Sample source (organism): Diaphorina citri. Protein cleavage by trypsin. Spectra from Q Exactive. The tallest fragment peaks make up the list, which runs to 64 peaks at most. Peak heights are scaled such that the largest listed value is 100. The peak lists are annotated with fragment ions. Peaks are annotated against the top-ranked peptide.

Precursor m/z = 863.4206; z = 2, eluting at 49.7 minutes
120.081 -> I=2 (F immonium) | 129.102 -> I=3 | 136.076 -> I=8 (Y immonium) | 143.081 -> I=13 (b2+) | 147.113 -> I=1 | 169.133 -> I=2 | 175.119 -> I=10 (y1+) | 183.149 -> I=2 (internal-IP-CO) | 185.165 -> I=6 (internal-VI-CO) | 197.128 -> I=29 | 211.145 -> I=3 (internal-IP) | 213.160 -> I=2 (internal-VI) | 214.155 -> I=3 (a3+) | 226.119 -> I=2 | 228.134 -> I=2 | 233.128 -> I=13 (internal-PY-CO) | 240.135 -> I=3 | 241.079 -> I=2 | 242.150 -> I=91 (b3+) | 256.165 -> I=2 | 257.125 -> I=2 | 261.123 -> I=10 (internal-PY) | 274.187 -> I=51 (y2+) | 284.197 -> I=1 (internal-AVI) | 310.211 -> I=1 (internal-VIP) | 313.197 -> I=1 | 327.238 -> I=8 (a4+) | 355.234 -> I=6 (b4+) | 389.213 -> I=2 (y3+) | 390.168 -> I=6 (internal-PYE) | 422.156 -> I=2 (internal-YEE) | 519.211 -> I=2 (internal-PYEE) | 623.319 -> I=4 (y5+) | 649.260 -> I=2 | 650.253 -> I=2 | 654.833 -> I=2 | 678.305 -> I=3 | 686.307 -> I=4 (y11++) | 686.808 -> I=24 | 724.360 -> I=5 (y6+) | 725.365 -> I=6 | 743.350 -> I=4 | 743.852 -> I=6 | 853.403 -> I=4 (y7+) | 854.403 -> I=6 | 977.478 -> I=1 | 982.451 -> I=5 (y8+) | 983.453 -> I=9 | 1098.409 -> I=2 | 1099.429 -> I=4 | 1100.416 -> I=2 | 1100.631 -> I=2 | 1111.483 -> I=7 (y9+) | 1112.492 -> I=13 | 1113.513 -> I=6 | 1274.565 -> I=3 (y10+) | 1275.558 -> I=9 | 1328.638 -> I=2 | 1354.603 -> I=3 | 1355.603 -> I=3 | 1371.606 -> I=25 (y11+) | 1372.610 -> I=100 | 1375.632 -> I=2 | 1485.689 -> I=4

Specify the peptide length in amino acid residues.
The peptide is 15 residues long.

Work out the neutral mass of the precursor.
It comes to 1724.827 Da, via (m/z − 1.00728) × 2.

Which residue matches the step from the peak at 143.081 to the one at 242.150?
Measured gap 99.069 versus residue mass 99.068: a match to valine (V).

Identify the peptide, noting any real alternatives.
AAVIPYEEETSFDVR, probability 0.99

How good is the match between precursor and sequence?
Error in ppm: +0.5 (calculated m/z 863.4201).